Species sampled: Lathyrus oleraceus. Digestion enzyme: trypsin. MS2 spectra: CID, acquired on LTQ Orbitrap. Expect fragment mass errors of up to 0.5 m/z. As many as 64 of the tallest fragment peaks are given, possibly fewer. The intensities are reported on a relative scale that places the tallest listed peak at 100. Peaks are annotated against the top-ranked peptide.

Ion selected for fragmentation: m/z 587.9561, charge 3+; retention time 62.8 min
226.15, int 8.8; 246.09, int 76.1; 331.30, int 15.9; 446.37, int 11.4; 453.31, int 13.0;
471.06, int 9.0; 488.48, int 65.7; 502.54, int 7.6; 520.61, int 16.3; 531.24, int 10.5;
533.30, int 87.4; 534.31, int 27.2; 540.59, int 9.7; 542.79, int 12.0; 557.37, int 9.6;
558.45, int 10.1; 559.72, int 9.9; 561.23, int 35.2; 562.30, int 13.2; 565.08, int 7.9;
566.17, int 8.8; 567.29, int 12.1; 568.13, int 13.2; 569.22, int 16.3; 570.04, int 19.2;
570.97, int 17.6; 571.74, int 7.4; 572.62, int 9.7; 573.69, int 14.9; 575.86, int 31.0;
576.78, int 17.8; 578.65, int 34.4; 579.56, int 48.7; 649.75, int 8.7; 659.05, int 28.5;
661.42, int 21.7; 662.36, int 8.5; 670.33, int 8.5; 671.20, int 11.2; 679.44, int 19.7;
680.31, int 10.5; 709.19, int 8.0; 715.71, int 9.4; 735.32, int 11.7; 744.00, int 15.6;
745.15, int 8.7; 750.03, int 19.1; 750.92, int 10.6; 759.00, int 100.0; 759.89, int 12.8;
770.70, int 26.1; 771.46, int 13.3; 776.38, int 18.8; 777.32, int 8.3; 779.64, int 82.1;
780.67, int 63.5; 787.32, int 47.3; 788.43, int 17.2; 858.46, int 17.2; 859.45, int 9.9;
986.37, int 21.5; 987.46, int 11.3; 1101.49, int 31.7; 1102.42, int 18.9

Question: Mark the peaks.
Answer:
m/z 246.09: y2 +AR
m/z 446.37: y4 +AE
m/z 533.30: y5 +S
m/z 661.42: y6 +K
m/z 331.30: y6^2+
m/z 776.38: y7 +D
m/z 488.48: y9^2+ +AQ
m/z 679.44: y12^2+ +RPE
m/z 744.00: y13^2+ +E
m/z 779.64: y14^2+ +A
m/z 561.23: b5
m/z 787.32: b7 +PE
m/z 858.46: b8 +A
m/z 986.37: b9 +Q
m/z 1101.49: b10 +D
m/z 659.05: b12^2+ +KS
m/z 759.00: b14^2+ +AE
m/z 750.03: b14-H2O^2+
m/z 534.31: y5 iso1
m/z 562.30: b5 iso1
m/z 662.36: y6 iso1
m/z 777.32: y7 iso1
m/z 788.43: b7 iso1
m/z 859.45: b8 iso1
m/z 987.46: b9 iso1
m/z 1102.42: b10 iso1

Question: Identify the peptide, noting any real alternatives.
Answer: GFAERPEAQDKSAEAR
Assignment confidence: 99%
Other contenders: none close

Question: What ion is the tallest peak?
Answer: That's b14^2+ at m/z 759.00, in other words the first 14 residues (GFAERPEAQDKSAE), charge 2+.

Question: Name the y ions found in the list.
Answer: y2, y4, y5, y6, y7, y9, y12, y13 and y14.